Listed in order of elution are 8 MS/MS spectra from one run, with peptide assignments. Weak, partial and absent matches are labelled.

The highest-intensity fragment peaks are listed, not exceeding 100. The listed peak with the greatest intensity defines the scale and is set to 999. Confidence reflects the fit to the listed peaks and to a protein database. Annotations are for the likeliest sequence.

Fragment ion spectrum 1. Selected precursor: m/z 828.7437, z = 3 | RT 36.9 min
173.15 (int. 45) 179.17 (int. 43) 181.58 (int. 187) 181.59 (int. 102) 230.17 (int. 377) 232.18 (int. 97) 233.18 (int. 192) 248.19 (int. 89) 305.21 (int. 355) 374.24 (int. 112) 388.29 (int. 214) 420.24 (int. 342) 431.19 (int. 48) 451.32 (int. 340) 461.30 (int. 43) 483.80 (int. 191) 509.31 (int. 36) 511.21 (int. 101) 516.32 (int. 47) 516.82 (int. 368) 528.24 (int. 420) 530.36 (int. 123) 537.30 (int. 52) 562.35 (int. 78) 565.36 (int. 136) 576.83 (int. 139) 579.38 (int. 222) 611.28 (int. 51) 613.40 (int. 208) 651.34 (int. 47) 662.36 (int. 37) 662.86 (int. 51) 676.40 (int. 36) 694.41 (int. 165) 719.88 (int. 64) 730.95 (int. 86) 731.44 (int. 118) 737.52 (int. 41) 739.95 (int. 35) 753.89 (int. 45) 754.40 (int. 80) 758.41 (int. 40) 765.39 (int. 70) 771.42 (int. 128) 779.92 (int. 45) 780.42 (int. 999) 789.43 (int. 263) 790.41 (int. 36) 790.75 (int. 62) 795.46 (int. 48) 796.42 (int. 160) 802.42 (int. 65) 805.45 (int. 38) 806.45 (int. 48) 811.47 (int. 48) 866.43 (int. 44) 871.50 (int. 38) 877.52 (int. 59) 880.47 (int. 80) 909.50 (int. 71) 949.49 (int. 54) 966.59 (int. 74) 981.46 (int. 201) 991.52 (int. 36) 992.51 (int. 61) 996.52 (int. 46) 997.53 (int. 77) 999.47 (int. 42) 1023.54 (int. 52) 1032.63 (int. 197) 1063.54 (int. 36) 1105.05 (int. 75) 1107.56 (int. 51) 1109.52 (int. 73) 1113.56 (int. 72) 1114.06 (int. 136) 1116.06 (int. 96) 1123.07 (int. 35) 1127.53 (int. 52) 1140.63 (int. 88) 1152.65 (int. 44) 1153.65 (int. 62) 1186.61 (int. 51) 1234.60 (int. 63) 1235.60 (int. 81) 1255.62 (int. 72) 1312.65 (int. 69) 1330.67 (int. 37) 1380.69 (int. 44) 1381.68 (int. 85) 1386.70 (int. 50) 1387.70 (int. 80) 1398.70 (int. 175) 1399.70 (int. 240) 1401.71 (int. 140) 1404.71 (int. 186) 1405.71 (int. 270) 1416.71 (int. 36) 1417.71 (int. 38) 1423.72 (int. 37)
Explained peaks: y1 +K(+304.21) at 451.32, y2 +N at 565.36, y3 +E at 694.41, y5 +GE at 880.47, b1 +(+304.21)-K(+304.21) at 737.52, b3 +ND at 966.59, b3^2+ at 483.80, b5 +AD at 1152.65, b5^2+ at 576.83, b7^2+ +GN at 662.36, y3-H2O at 676.40, y6-H3PO4 at 949.49, y7-H3PO4 at 1063.54, y9-H3PO4 at 1234.60, b9-H3PO4^2+ at 753.89, tag ion at 305.21, b7^2+ iso1 at 662.86, b9-H3PO4^2+ iso1 at 754.40, b5 iso1 at 1153.65, y9-H3PO4 iso1 at 1235.60
Potential peptides:
  (+304.21)-K(+304.21)NDADGNNS(+79.97)GEENK(+304.21), 0.90

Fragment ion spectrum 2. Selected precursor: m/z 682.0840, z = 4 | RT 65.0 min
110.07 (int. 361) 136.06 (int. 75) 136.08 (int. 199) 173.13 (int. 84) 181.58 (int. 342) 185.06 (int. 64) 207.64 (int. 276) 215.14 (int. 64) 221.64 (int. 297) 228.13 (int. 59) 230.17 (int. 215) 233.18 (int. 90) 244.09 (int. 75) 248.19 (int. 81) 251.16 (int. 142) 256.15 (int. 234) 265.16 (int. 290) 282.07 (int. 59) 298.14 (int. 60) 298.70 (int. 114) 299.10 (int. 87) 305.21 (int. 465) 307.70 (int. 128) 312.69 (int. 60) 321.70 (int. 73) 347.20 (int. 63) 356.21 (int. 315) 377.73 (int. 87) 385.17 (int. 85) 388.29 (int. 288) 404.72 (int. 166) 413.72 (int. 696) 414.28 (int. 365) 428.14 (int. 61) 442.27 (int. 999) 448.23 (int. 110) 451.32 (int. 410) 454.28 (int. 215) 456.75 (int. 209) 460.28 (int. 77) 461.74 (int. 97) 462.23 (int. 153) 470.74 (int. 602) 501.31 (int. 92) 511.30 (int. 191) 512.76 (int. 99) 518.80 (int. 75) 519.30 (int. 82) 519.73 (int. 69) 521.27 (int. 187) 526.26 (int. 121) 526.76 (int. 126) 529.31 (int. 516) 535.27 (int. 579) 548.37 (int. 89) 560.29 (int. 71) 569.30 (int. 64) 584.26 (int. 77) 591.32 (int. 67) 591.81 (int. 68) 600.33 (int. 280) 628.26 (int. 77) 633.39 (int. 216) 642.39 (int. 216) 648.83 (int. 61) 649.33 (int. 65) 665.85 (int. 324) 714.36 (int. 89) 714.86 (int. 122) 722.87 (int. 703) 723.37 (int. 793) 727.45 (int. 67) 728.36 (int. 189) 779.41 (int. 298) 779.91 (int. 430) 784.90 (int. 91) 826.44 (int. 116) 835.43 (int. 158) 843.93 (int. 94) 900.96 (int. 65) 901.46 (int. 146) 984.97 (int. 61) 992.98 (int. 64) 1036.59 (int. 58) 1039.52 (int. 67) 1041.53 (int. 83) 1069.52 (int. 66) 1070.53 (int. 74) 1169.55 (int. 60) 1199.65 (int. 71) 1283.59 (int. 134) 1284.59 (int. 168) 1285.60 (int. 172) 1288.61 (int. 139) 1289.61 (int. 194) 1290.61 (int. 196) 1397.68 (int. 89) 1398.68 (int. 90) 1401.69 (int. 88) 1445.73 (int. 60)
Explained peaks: y1 +K(+304.21) at 451.32, y4^2+ +YHR at 454.28, y5 +E at 1036.59, y5^2+ at 518.80, y6 +Y at 1199.65, y6^2+ at 600.33, y7^2+ +M at 665.85, y8^2+ +N at 722.87, y9^2+ +I at 779.41, y10^2+ +E at 843.93, y11^2+ +N at 900.96, b1 +(+304.21)-H at 442.27, b1^2+ at 221.64, b2 +S at 529.31, b2^2+ at 265.16, b3 +L at 642.39, b3^2+ at 321.70, b6^2+ +S(+79.97)DN at 519.73, b7^2+ +E at 584.26, y3-NH3 at 727.45, y13-H3PO4^2+ at 992.98, b2-H2O at 511.30, b2-H2O^2+ at 256.15, b3-H2O^2+ at 312.69, b4-H3PO4^2+ at 356.21, b5-H3PO4 at 826.44, b5-H3PO4^2+ at 413.72, b6-H3PO4^2+ at 470.74, b7-H3PO4 at 1069.52, b7-H3PO4^2+ at 535.27, b8-H3PO4^2+ at 591.81, b9-H3PO4^2+ at 648.83, a1 at 414.28, a2 at 501.31, int(IN) at 228.13, int(NE) at 244.09, imm. H at 110.07, imm. Y at 136.08, tag ion at 305.21, y5^2+ iso1 at 519.30, b9-H3PO4^2+ iso1 at 649.33, y8^2+ iso1 at 723.37, y9^2+ iso1 at 779.91, y11^2+ iso1 at 901.46, b7-H3PO4 iso1 at 1070.53
Potential peptides:
  (+304.21)-HSLS(+79.97)DNEINMYEYHRK(+304.21) selected as M+1, 0.99

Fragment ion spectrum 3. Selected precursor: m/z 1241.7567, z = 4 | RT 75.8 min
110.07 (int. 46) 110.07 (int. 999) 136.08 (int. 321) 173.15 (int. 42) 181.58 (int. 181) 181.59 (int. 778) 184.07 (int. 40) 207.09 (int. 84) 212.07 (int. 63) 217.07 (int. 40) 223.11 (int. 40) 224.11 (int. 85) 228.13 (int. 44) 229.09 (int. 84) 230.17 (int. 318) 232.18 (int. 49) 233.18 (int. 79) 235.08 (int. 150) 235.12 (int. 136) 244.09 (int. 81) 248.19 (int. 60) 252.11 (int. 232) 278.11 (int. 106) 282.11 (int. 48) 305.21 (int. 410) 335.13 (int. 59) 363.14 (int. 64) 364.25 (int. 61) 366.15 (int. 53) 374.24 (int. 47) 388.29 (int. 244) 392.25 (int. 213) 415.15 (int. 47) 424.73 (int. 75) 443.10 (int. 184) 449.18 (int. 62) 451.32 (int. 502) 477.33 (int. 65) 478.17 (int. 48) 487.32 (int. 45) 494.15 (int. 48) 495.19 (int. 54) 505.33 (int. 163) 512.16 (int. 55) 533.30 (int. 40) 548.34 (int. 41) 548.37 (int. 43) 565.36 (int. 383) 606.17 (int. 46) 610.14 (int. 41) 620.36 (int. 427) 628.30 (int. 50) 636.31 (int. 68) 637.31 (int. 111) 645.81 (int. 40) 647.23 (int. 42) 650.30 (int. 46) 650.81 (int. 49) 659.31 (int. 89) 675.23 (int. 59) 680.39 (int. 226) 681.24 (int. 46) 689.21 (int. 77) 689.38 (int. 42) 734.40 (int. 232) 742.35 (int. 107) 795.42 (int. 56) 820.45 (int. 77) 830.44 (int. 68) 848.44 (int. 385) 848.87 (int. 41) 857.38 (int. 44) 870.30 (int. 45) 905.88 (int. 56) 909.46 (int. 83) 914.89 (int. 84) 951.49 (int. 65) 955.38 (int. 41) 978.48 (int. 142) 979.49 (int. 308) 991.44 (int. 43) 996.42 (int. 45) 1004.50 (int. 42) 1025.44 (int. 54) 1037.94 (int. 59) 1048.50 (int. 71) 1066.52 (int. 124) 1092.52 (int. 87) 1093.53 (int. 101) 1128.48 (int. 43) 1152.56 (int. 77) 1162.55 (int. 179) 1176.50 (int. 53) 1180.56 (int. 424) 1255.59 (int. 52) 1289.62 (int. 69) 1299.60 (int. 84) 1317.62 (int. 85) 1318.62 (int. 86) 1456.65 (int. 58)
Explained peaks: y1 +K(+304.21) at 451.32, y2 +N at 565.36, y3 +D at 680.39, y4 +D at 795.42, y5 +N at 909.46, b1 +(+304.21)-S at 392.25, b2 +I at 505.33, b3 +D at 620.36, b4 +N at 734.40, b5 +N at 848.44, b6 +M at 979.49, b7 +S at 1066.52, b8 +N at 1180.56, b9 +H at 1317.62, b9^2+ at 659.31, y2-NH3 at 548.34, y6-H3PO4 at 978.48, y7-H3PO4 at 1092.52, y8-H3PO4 at 1255.59, y8-H3PO4^2+ at 628.30, y10-H3PO4 at 1456.65, b2-H2O at 487.32, b5-H2O at 830.44, b7-H2O at 1048.50, b8-H2O at 1162.55, b9-H2O at 1299.60, b9-H2O^2+ at 650.30, b9-NH3^2+ at 650.81, b11-H3PO4^2+ at 742.35, b13-H3PO4^2+ at 857.38, b14-H3PO4^2+ at 914.89, b15-H3PO4^2+ at 996.42, b17-H3PO4^2+ at 1128.48, a1 at 364.25, a2 at 477.33, a5 at 820.45, a6 at 951.49, a8 at 1152.56, a9 at 1289.62, int(NH-CO) at 224.11, int(NI) at 228.13, int(NN) at 229.09, int(HP) at 235.12, int(NE) at 244.09, int(NH) at 252.11, int(YN) at 278.11, int(NYG) at 335.13, int(NHN) at 366.15, int(NYGN) at 449.18, int(NHNE) at 495.19, int(PS(+79.97)DDD) at 610.14, imm. H at 110.07, imm. Y at 136.08, tag ion at 305.21, y7-H3PO4 iso1 at 1093.53, b9 iso1 at 1318.62
Potential peptides:
  (+304.21)-SIDNNMSNHPS(+79.97)DDDYTYNYGNINHNENSYNS(+79.97)NDDNK(+304.21) selected as M+1, 0.98

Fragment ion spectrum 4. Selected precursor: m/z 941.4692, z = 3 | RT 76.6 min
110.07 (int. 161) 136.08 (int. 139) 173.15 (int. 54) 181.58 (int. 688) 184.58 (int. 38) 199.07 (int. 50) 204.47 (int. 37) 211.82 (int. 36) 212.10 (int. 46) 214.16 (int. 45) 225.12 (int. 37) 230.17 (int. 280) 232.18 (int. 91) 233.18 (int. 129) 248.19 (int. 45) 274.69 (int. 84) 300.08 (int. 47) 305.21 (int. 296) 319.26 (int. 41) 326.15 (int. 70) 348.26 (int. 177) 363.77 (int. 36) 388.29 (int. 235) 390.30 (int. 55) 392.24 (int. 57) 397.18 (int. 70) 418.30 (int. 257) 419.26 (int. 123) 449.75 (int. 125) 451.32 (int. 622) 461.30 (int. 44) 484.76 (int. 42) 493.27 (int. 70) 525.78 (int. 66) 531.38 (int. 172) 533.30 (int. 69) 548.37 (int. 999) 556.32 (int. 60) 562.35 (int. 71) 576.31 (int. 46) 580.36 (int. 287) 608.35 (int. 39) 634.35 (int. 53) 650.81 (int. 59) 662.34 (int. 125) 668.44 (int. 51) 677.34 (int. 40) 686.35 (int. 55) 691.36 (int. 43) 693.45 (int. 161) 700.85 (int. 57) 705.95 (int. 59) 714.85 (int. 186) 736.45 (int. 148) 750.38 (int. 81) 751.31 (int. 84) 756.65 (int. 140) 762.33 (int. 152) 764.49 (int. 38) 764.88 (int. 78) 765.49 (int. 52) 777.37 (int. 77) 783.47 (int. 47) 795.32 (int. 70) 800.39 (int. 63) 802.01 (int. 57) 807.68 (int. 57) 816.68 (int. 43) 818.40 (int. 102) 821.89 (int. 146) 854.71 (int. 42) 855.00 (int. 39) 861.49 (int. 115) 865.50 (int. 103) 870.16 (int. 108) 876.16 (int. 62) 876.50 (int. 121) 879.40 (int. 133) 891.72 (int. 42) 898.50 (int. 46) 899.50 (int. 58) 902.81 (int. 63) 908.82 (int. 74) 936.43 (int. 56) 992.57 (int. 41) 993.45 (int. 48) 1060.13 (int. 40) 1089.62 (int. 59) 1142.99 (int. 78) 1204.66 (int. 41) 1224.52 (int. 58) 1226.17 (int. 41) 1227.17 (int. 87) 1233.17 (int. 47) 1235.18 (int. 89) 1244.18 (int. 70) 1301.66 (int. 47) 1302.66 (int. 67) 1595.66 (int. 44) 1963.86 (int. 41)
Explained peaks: y1 +K(+304.21) at 451.32, y2 +E at 580.36, y3 +I at 693.45, y4 +A at 764.49, y6 +NN at 992.57, y7 +P at 1089.62, b1 +(+304.21)-I at 418.30, b2 +I at 531.38, b3 +H at 668.44, b4 +D at 783.47, b4^2+ at 392.24, b5 +D at 898.50, b5^2+ at 449.75, b6^2+ +S at 493.27, b9 +TTN at 1301.66, y2-H2O at 562.35, b10-NH3^2+ at 686.35, a1 at 390.30, int(PNN) at 326.15, int(PNNA) at 397.18, imm. H at 110.07, imm. Y at 136.08, tag ion at 305.21, y4 iso1 at 765.49, b5 iso1 at 899.50, b9 iso1 at 1302.66
Potential peptides:
  (+304.21)-IIHDDSTTNSYT(+79.97)PNNAIEK(+304.21) selected as M+1, 0.45
  (+304.21)-IIHDDSTTNSY(+79.97)TPNNAIEK(+304.21) selected as M+1, 0.30
  (+304.21)-IIHDDSTTNS(+79.97)YTPNNAIEK(+304.21) selected as M+1, 0.15
The site of the modification is ambiguous.

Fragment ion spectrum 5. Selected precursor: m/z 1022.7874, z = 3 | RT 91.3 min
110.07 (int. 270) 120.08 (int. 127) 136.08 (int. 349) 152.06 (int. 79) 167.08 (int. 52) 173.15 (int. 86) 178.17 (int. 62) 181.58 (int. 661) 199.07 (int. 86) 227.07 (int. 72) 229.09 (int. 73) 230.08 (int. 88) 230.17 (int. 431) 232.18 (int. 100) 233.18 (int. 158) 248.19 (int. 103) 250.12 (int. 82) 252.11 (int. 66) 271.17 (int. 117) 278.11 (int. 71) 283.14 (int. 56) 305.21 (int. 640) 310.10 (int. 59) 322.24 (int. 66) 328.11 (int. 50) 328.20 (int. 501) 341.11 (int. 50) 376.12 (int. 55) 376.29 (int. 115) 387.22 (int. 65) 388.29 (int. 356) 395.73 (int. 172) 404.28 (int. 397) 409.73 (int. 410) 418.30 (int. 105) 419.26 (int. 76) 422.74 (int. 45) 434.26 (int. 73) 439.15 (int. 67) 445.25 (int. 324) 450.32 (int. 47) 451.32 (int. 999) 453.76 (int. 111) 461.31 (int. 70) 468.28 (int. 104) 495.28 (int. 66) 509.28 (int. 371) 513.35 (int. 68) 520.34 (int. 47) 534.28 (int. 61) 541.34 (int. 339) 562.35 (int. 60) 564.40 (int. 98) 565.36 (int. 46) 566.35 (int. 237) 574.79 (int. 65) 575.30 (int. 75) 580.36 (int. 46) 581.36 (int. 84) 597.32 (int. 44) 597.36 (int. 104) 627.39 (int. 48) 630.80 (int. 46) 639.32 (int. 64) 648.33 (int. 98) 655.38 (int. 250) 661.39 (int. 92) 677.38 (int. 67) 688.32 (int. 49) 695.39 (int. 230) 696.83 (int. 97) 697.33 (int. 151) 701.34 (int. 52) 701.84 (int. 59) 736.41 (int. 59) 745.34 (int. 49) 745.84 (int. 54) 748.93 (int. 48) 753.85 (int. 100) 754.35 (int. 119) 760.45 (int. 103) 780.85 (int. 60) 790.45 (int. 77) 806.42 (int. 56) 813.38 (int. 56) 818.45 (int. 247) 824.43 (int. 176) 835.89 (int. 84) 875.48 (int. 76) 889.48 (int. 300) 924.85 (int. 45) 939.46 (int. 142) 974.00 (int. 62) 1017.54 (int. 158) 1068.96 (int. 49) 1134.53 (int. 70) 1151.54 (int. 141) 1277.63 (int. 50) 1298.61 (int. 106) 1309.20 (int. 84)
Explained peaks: y1 +K(+304.21) at 451.32, y2 +D at 566.35, y3 +E at 695.39, y4 +E at 824.43, y5 +D at 939.46, b1 +(+304.21)-V at 404.28, b2 +H at 541.34, b2^2+ at 271.17, b3 +N at 655.38, b3^2+ at 328.20, b4 +Y at 818.45, b4^2+ at 409.73, b5 +A at 889.48, b5^2+ at 445.25, b6 +Q at 1017.54, b6^2+ at 509.28, b7^2+ +M at 574.79, b8 +E at 1277.63, b8^2+ at 639.32, b9^2+ +D at 696.83, b10^2+ +N at 753.85, y3-H2O at 677.38, y4-H2O at 806.42, y7-H3PO4 at 1151.54, y8-H3PO4 at 1298.61, b8-NH3^2+ at 630.80, b9-NH3^2+ at 688.32, b10-NH3^2+ at 745.34, a1 at 376.29, a2 at 513.35, a3 at 627.39, a4 at 790.45, int(DN) at 230.08, int(NY-CO) at 250.12, int(HN) at 252.11, int(NY) at 278.11, int(MED) at 376.12, imm. H at 110.07, imm. F at 120.08, imm. Y at 136.08, tag ion at 305.21, b7^2+ iso1 at 575.30, b9^2+ iso1 at 697.33, b10-NH3^2+ iso1 at 745.84, b10^2+ iso1 at 754.35
Potential peptides:
  (+304.21)-VHNYAQMEDNYFET(+79.97)DEEDK(+304.21) selected as M+1, 0.90
  (+304.21)-VHNYAQMEDNY(+79.97)FETDEEDK(+304.21) selected as M+1, 0.10
The site of the modification is ambiguous.

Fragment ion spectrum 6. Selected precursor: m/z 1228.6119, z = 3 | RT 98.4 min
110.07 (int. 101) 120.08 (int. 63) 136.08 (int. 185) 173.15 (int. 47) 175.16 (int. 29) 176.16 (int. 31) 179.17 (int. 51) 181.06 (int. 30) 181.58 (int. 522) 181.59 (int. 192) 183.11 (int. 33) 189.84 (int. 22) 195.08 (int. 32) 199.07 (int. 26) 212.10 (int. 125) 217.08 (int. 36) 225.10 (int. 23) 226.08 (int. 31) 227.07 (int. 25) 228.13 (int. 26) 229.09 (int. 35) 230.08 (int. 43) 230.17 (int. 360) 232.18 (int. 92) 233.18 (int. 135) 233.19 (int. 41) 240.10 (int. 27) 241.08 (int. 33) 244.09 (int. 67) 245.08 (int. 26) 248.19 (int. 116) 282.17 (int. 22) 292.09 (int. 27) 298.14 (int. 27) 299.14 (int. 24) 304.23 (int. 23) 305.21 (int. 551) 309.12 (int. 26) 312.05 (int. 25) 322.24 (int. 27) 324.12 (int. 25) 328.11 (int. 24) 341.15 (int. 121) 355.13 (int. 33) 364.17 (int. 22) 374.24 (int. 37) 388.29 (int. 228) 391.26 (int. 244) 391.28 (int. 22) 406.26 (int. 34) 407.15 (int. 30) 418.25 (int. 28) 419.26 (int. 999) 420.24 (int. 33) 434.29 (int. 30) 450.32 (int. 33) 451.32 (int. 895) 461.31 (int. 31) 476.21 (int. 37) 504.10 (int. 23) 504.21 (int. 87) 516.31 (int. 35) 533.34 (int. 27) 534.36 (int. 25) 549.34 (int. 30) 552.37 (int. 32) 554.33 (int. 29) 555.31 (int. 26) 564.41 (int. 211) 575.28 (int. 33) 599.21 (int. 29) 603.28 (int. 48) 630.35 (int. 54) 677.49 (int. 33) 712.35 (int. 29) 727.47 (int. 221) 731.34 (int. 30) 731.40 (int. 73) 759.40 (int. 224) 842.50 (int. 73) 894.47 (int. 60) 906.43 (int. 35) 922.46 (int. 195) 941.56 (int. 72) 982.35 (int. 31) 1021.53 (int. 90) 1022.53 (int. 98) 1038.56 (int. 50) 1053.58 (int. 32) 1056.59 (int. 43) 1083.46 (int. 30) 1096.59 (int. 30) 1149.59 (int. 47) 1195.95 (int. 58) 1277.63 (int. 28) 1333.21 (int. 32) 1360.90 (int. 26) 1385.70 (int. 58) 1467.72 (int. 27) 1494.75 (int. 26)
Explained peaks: y1 +K(+304.21) at 451.32, y2 +L at 564.41, y3 +Y at 727.47, y4 +D at 842.50, y5 +V at 941.56, y6 +D at 1056.59, b1 +(+304.21)-N at 419.26, b2 +P at 516.31, b3 +N at 630.35, b4 +E at 759.40, b5 +Y at 922.46, b6 +V at 1021.53, b7 +Q at 1149.59, y1-NH3 at 434.29, y13-H3PO4^2+ at 1096.59, a1 at 391.26, a4 at 731.40, a5 at 894.47, int(DT-H2O) at 199.07, int(PN) at 212.10, int(DT) at 217.08, int(NE-H2O) at 226.08, int(ED-H2O) at 227.07, int(VQ) at 228.13, int(NE) at 244.09, int(ED) at 245.08, int(PNE) at 341.15, int(NEY) at 407.15, int(PNEY) at 504.21, int(PNEYV) at 603.28, int(PNEYVQ) at 731.34, imm. F at 120.08, imm. Y at 136.08, tag ion at 305.21, b6 iso1 at 1022.53
Potential peptides:
  (+304.21)-NPNEYVQQDTFK(+304.21)QS(+79.97)EEDVDYLK(+304.21) selected as M+2, 0.75
  (+304.21)-NPNEYVQQDT(+79.97)FK(+304.21)QSEEDVDYLK(+304.21) selected as M+2, 0.25
The site of the modification is ambiguous.

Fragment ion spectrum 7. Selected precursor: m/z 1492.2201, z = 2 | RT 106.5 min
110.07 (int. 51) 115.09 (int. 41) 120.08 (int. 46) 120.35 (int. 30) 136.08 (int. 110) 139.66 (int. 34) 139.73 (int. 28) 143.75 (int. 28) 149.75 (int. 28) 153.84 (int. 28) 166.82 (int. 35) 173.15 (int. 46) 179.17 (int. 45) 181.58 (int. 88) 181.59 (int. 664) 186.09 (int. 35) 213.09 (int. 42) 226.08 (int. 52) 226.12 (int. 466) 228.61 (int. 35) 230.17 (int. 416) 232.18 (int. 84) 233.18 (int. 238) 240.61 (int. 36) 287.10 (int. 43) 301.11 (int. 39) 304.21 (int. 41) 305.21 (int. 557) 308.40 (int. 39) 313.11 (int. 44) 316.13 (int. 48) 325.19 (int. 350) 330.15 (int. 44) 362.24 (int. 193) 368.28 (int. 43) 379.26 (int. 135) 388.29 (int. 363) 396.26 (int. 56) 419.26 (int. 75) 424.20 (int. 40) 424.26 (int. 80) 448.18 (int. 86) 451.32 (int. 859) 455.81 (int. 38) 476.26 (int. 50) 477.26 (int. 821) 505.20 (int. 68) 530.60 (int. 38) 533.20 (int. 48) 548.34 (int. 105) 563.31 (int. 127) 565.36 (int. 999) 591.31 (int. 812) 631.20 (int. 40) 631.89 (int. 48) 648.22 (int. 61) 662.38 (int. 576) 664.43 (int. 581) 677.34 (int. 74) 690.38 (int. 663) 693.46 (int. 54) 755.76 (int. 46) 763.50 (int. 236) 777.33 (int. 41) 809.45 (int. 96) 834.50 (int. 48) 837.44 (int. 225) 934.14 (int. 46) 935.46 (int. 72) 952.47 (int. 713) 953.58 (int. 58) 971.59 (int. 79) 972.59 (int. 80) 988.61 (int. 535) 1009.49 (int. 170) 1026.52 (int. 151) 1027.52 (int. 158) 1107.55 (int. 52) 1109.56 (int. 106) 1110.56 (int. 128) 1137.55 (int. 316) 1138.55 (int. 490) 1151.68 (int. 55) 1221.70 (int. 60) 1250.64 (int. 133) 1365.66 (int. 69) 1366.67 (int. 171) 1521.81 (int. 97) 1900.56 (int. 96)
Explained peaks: y1 +K(+304.21) at 451.32, y2 +N at 565.36, y3 +V at 664.43, y4 +V at 763.50, y6 +PQ at 988.61, y7 +Y at 1151.68, b1 +(+304.21)-G at 362.24, b2 +D at 477.26, b3 +N at 591.31, b4 +V at 690.38, b5 +F at 837.44, b6 +D at 952.47, b7 +G at 1009.49, b8 +Q at 1137.55, b9 +I at 1250.64, b10 +N(+0.98) at 1365.66, y2-NH3 at 548.34, y6-NH3 at 971.59, a3 at 563.31, a4 at 662.38, a5 at 809.45, a8 at 1109.56, int(GQ) at 186.09, int(PQ) at 226.12, int(N(+0.98)GN) at 287.10, int(DGQ) at 301.11, int(PQV) at 325.19, int(PQVV) at 424.26, int(FDGQ) at 448.18, imm. F at 120.08, imm. Y at 136.08, tag ion at 305.21, y6-NH3 iso1 at 972.59, a8 iso1 at 1110.56
Potential peptides:
  (+304.21)-GDNVFDGQIN(+0.98)GNES(+79.97)YPQVVNK(+304.21), 0.85

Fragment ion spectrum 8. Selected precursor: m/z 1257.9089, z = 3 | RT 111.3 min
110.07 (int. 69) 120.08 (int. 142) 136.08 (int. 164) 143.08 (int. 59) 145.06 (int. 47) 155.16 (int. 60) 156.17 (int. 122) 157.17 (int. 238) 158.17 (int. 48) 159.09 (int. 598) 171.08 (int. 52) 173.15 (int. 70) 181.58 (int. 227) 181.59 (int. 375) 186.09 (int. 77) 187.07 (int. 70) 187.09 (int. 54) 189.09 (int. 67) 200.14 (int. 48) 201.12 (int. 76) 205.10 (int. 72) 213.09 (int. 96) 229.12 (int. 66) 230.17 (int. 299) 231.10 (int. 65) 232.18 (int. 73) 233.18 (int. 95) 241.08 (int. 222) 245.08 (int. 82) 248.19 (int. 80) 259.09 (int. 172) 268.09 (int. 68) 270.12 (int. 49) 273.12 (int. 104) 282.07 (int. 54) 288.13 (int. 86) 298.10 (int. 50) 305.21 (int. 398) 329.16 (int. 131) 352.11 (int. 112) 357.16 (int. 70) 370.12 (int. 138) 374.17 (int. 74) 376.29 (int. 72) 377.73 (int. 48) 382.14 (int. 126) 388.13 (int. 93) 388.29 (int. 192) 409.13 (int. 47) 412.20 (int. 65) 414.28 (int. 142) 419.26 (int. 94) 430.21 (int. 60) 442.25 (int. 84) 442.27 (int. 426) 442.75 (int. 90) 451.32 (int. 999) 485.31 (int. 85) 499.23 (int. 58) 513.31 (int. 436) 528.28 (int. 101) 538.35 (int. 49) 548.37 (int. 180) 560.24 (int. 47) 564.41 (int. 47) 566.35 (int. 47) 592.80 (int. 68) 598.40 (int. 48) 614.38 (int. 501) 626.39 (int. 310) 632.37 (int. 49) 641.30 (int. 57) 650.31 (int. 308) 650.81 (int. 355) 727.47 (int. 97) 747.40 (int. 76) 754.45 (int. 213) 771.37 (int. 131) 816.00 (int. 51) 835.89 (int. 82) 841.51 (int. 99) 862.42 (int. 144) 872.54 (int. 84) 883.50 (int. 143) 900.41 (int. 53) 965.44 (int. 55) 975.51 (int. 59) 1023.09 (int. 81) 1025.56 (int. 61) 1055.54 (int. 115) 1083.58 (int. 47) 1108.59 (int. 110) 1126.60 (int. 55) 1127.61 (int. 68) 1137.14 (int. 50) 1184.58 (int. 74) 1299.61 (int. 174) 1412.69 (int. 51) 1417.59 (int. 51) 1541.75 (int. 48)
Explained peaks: y1 +K(+304.21) at 451.32, y2 +Y at 614.38, y3 +I at 727.47, y4 +N at 841.51, b1 +(+304.21)-H at 442.27, b2 +A at 513.31, b3 +L at 626.39, b4 +Q at 754.45, b4^2+ at 377.73, b5 +E at 883.50, b5^2+ at 442.25, b7 +GD at 1055.54, b7^2+ at 528.28, b8 +E at 1184.58, b8^2+ at 592.80, b9 +D at 1299.61, b9^2+ at 650.31, b10 +L at 1412.69, b11 +E at 1541.75, b11^2+ at 771.37, b12^2+ +E at 835.89, b13^2+ +E at 900.41, y6-H3PO4 at 1025.56, y7-H3PO4 at 1126.60, b9-H2O^2+ at 641.30, a1 at 414.28, a2 at 485.31, a3 at 598.40, int(EG) at 187.07, int(VT) at 201.12, int(GF) at 205.10, int(DL) at 229.12, int(EE-CO) at 231.10, int(EE-H2O) at 241.08, int(DE) at 245.08, int(EE) at 259.09, int(EEE-H2O) at 370.12, int(EEE) at 388.13, imm. H at 110.07, imm. F at 120.08, imm. Y at 136.08, tag ion at 305.21, b5^2+ iso1 at 442.75, b9^2+ iso1 at 650.81, y7-H3PO4 iso1 at 1127.61
Potential peptides:
  (+304.21)-HALQEGDEDLEEEEEEGFGVTS(+79.97)DNIYK(+304.21) selected as M+1, 0.90
  (+304.21)-HALQEGDEDLEEEEEEGFGVT(+79.97)SDNIYK(+304.21) selected as M+1, 0.10
The site of the modification is ambiguous.

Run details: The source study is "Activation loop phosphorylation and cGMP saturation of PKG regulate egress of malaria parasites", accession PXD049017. The biological material was derived from Plasmodium falciparum 3D7. The study examines how stimulation loop phosphorylation (T695) and cGMP binding regulate the Plasmodium falciparum cGMP-dependent protein kinase PKG during egress. Schizonts from a PKG-GFP control line and rapamycin-treated T695A and T695E mutant lines were synchronised with compound 2, released for 15 minutes, and profiled by TMTpro 18-plex phosphoproteomics. All conditions are mixed in each run. Sample details: strain: 3D7; material: schizonts; treatment: compound 2 for 2 h then washout for 15 min; extract: phosphopeptides (SMOAC TiO2 and Fe-NTA), high pH reversed-phase fraction; tmt mix: PKG-GFP control, pkg T695A and pkg T695E lines (rapamycin treated), 3 biological x 2 technical replicates; fraction: 4. Proteolytic enzyme: trypsin. Mass spectrometer: Orbitrap Eclipse. Fragmentation method: HCD.